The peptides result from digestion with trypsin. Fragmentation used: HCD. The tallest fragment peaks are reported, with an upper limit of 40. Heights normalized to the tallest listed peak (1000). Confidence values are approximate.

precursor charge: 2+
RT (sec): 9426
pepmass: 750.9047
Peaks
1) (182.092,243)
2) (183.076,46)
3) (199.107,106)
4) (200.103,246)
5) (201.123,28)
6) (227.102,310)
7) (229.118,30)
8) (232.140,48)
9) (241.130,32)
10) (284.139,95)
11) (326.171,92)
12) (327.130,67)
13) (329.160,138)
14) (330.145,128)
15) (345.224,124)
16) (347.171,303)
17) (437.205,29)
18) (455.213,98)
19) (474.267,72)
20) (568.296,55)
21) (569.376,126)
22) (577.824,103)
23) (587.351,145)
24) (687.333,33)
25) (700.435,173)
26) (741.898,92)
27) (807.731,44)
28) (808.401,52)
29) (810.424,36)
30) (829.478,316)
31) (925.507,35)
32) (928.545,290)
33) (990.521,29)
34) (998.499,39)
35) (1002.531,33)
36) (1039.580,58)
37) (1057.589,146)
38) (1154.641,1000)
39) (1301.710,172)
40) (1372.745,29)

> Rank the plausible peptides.
QAFPEVEILELGR, 0.99

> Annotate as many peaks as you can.
232.140 y2, 345.224 y3, 474.267 y4, 587.351 y5, 700.435 y6, 829.478 y7, 928.545 y8, 1057.589 y9, 1154.641 y10, 577.824 y10^2, 1301.710 y11, 1372.745 y12, 200.103 b2, 347.171 b3, 1039.580 y9-H2O, 182.092 b2-H2O, 183.076 b2-NH3, 329.160 b3-H2O, 330.145 b3-NH3, 741.898 precursor-H2O^2, 199.107 PE-CO internal, 201.123 EV-CO internal, 227.102 PE internal, 229.118 EV internal, 326.171 PEV internal, 455.213 PEVE internal, 568.296 PEVEI internal

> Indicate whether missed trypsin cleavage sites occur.
No site was missed.